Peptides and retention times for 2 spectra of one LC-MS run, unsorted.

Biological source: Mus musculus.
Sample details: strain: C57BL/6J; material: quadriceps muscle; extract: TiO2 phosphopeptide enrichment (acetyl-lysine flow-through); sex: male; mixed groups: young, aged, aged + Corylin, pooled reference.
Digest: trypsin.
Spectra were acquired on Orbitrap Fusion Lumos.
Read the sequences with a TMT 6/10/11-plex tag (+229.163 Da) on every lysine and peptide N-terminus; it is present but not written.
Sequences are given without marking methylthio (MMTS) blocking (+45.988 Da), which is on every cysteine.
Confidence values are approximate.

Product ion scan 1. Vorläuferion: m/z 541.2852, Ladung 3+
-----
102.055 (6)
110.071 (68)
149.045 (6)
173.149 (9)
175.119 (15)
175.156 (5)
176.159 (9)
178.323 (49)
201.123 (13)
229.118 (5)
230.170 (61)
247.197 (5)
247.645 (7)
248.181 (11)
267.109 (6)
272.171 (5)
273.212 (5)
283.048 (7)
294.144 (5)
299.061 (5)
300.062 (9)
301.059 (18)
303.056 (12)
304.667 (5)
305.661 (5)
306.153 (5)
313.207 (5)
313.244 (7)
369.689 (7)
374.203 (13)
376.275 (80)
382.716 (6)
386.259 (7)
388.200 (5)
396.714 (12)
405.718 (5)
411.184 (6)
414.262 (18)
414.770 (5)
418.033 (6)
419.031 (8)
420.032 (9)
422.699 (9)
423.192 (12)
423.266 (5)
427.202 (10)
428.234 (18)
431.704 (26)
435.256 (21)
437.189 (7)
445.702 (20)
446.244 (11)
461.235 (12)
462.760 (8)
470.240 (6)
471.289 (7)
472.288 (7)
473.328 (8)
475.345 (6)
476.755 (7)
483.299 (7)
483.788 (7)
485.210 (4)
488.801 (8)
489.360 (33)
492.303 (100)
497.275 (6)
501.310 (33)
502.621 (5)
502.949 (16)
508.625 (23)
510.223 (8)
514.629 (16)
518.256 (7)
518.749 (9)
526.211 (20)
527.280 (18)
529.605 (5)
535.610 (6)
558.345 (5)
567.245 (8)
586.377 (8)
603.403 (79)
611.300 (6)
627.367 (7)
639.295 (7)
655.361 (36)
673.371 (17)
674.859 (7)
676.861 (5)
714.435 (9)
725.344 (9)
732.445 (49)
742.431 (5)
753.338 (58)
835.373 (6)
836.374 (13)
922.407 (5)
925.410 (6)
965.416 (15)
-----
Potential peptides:
1. T[Phospho]DLNHENLK, probability 99%
Matched peaks: 102.055 E immonium | 110.071 H immonium | 201.123 DL-CO internal | 229.118 DL internal | 230.170 cleaved tag | 267.109 HE internal | 376.275 y1 | 396.714 b5-H3PO4²⁺ | 411.184 b1 | 428.234 b2-H3PO4 | 435.256 y5²⁺ | 437.189 b5-NH3²⁺ | 445.702 b5²⁺ | 461.235 b6-H3PO4²⁺ | 489.360 y2 | 508.625 prec-H3PO4³⁺ | 510.223 b6²⁺ | 518.256 b7-H3PO4²⁺ | 526.211 b2 | 535.610 prec-NH3³⁺ | 567.245 b7²⁺ | 586.377 y3-NH3 | 603.403 y3 | 611.300 a3 | 639.295 b3 | 655.361 b4-H3PO4 | 714.435 y4-H2O | 725.344 a4 | 732.445 y4 | 753.338 b4
Retention time: 33.5 min

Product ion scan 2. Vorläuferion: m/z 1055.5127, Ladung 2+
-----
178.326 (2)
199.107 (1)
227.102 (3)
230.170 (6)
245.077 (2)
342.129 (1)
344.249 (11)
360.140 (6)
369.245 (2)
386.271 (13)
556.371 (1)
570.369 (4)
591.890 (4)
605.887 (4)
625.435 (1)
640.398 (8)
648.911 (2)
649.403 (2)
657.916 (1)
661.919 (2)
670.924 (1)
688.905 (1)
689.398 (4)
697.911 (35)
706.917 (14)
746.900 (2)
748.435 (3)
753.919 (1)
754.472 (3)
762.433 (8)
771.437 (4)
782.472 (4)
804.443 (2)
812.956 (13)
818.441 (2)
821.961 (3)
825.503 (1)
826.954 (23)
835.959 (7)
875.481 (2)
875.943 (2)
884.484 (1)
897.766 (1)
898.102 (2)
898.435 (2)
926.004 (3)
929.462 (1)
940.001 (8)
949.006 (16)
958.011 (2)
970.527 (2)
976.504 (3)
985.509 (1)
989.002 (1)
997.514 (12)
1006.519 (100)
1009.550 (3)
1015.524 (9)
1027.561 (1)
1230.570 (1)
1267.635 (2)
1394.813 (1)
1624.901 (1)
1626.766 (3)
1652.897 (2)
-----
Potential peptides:
1. RPGLEKAS[Phospho]DEEPED, probability 99%
Matched peaks: 199.107 EP-CO internal | 227.102 EP internal | 230.170 cleaved tag | 245.077 y2-H2O | 342.129 y3-H2O | 360.140 y3 | 386.271 b1 | 605.887 b7²⁺ | 640.398 b8-H3PO4²⁺ | 697.911 b9-H3PO4²⁺ | 746.900 b9²⁺ | 754.472 a5 | 762.433 b10-H3PO4²⁺ | 782.472 b5 | 825.503 PGLEKA internal | 826.954 b11-H3PO4²⁺ | 875.481 b12-H3PO4²⁺ | 875.943 b11²⁺ | 940.001 b13-H3PO4²⁺ | 1006.519 prec-H3PO4²⁺ | 1230.570 y9-H3PO4 | 1394.813 b9-H3PO4 | 1626.766 y13-H3PO4 | 1652.897 b11-H3PO4
Retention time: 30.3 min